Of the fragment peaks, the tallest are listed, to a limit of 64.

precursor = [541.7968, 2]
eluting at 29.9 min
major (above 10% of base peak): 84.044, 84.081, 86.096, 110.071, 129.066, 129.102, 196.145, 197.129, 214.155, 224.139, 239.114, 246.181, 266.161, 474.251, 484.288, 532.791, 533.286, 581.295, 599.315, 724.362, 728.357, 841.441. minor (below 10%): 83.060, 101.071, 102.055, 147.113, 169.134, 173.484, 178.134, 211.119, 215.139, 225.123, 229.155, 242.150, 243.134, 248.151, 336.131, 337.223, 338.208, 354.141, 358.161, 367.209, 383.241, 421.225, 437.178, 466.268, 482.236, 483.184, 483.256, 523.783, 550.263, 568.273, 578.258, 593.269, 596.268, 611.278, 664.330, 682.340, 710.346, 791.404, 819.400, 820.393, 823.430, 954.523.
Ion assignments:
84.044  immonium E-H2O
84.081  immonium K-NH3
86.096  immonium L/I
101.071  a1
102.055  immonium E
110.071  immonium H
211.119  int TH-CO
214.155  a2
215.139  int LE-CO
224.139  b2-H2O
225.123  b2-NH3
229.155  y2-NH3
239.114  int TH
242.150  b2
243.134  int LE
246.181  y2
266.161  int HK
336.131  int DTH-H2O
337.223  b3-H2O
338.208  b3-NH3
354.141  int DTH
358.161  int LED
367.209  int THK
383.241  y3
421.225  y7^2
466.268  b4-H2O
474.251  b8-H2O^2
482.236  int DTHK
483.184  int EDTH
483.256  b8^2
484.288  y4
532.791  parent-H2O^2
533.286  parent-NH3^2
581.295  b5-H2O
682.340  b6-H2O
710.346  y6-H2O
728.357  y6
819.400  b7-H2O
823.430  y7-H2O
841.441  y7
954.523  y8
Ranked matches:
1) QILEDTHKV	0.99
Modified residues: none | Formula: C47H79N13O16 | Monoisotopic mass: 1081.5768 Da | Intensity explained: 76% | Bond coverage: 7 of 8 | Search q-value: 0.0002 | Precursor neutral mass: 1081.579 Da | Stretches of unproven order: E4-D5

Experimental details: The biological material was derived from Homo sapiens. Sample conditions: run type: fraction series; strain: SK-N-MC expressing HLA-A*02:01; material: cells; health: Ewing sarcoma; treatment: interferon gamma; dose: 100 IU/mL; time: 24 h; extract: HLA class I peptides (bb7.2 immunoprecipitation); fraction: 3. No protease was used to prepare these peptides. Peptides were fragmented with HCD and the spectra were recorded on Orbitrap Fusion.